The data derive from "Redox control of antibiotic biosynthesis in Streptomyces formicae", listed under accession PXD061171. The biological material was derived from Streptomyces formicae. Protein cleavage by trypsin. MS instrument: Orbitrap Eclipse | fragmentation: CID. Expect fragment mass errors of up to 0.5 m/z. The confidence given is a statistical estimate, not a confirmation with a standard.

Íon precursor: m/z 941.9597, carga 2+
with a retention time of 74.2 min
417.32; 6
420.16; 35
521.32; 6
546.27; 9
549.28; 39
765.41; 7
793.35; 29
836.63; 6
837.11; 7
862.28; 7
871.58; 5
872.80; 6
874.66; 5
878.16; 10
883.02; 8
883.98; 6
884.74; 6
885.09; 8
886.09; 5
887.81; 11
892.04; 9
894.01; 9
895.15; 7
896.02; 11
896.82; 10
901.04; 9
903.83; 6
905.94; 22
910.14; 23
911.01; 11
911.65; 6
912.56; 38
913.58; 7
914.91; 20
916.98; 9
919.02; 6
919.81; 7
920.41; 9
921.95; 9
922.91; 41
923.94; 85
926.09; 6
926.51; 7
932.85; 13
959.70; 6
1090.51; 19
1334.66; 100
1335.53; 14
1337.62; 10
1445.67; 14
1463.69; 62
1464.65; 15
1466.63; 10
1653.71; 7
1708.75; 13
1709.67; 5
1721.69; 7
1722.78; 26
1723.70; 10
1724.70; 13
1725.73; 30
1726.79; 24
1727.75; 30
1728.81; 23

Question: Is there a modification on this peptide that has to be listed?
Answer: Yes (a TMTpro tag on the N-terminus).

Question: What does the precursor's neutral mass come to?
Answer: The neutral mass is 1881.905 Da, from (m/z − 1.00728) × 2.

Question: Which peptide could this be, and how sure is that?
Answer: (+304.21)-DEPFFPGNEEIER
ID confidence: near certain, 99%
Alternative assignments: none

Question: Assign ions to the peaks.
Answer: {"417.32": "y3", "546.27": "y4", "1090.51": "y9", "1334.66": "y11", "1463.69": "y12", "420.16": "b1", "549.28": "b2", "793.35": "b4", "1337.62": "b9", "1466.63": "b10", "1708.75": "b12", "926.51": "y8-17", "1445.67": "y12-18", "521.32": "a2", "765.41": "a4", "912.56": "a5", "932.85": "precursor-18^2", "1335.53": "y11 13C", "1464.65": "y12 13C", "1709.67": "b12 13C"}

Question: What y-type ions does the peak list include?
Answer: y3, y4, y9, y11 and y12.

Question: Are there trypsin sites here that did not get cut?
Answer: None were missed.